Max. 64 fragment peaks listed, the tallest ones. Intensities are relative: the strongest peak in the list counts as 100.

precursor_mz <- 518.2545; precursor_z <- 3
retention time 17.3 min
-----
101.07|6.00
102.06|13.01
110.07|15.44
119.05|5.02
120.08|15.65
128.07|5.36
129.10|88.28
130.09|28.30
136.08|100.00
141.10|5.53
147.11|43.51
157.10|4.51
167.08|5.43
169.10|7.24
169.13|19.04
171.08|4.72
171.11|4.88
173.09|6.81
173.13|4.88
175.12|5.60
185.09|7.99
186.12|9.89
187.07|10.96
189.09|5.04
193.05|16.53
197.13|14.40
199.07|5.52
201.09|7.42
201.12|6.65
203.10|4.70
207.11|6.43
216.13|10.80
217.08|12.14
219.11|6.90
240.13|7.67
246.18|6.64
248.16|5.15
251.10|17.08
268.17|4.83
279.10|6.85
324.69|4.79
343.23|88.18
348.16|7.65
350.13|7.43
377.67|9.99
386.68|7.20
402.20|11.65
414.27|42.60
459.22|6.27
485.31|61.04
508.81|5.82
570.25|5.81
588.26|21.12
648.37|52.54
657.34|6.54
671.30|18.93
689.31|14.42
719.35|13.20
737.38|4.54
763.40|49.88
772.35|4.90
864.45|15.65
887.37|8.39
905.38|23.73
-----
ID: (ac)-SKTDGGTTDYAAPVK [99%]
PTMs: acetylation on the N-terminus
Formula: C66H105N17O26
Calculated monoisotopic mass: 1551.7417 Da
Bond coverage: 9 of 14
Species: Homo sapiens
Stretches of unproven order: S1-G6
Fragment ions: 102.06: a(1)+, 129.10: y(1)-H2O+, 130.09: y(1)-NH3+, 136.08: imm Y, 141.10: int AP-CO, 147.11: y(1)+, 169.10: int AP, 169.13: int PV-CO, 185.09: int TT-H2O, 189.09: int TD-CO, 197.13: int PV, 199.07: int TD-H2O, 203.10: int TT, 217.08: int TD, 240.13: b(2)-H2O+, 246.18: y(2)+, 251.10: int DY-CO, 268.17: int APV, 279.10: int DY, 324.69: y(6)++, 343.23: y(3)+, 350.13: int DYA, 386.68: b(8)-H2O++, 402.20: int KTDG, 414.27: y(4)+, 485.31: y(5)+, 570.25: b(11)++, 588.26: b(6)+, 648.37: y(6)+, 671.30: b(7)-H2O+, 689.31: b(7)+, 763.40: y(7)+, 772.35: b(8)-H2O+, 864.45: y(8)+, 887.37: b(9)-H2O+, 905.38: b(9)+

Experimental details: Organism(s): Homo sapiens. Cleavage enzyme: trypsin. Acquired with HCD fragmentation.